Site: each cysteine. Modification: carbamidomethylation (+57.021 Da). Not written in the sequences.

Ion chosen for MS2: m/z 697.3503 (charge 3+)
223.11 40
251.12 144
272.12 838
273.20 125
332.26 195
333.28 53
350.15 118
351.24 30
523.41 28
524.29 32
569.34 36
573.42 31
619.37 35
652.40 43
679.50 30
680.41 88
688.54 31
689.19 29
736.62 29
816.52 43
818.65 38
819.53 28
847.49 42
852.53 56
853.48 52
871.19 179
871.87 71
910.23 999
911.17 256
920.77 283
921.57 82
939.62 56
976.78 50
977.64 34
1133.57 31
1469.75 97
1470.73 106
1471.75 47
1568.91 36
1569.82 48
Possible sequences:
  HIVPGDLDEYVTVQHDPR 99%
Mods: none; Share of listed intensity explained: 67%; Bond coverage: 7 of 17; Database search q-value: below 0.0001; Protein: Aminopeptidase (L860_01605, A0A9X5R1N6); Position in protein: 252-269
Matched peaks:
m/z 223.11: a2
m/z 251.12: b2
m/z 272.12: y2
m/z 332.26: b3-H2O
m/z 350.15: b3
m/z 351.24: b3 13C
m/z 524.29: y4
m/z 619.37: b6
m/z 652.40: y5
m/z 736.62: y12++
m/z 847.49: b8
m/z 871.19: y15++
m/z 910.23: b16++
m/z 920.77: y16++
m/z 1569.82: y13-NH3

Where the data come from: The origin of the sample is Cutibacterium granulosum DSM 20700. The proteins had been digested by trypsin. Spectra were acquired by CID fragmentation; the instrument was Orbitrap Fusion Lumos. Expect fragment mass errors of up to 0.5 m/z.